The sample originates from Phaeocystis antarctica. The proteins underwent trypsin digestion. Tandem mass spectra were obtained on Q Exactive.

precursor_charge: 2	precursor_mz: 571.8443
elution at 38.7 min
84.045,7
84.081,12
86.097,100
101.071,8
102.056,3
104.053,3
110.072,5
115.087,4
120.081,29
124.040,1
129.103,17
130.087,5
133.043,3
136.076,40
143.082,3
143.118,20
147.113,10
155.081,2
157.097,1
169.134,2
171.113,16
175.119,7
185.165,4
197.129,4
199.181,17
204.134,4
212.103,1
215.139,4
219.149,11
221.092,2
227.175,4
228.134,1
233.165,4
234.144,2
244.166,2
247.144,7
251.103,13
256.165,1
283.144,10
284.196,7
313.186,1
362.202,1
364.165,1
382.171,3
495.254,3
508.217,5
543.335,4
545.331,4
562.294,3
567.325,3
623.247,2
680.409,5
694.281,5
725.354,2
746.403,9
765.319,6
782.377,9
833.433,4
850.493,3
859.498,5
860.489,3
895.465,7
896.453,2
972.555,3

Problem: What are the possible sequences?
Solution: AVIISNPTISK
Assignment confidence: high
Close rivals: none

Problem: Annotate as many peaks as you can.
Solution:
y1 147.113
y2 234.144
y5 545.331
y7 746.403
y8 859.498
b2 171.113
b3 284.196
y1-H2O 129.103
y1-NH3 130.087
a2 143.118
imm K-NH3 84.081
imm L/I 86.097

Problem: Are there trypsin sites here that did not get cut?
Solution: Zero missed sites.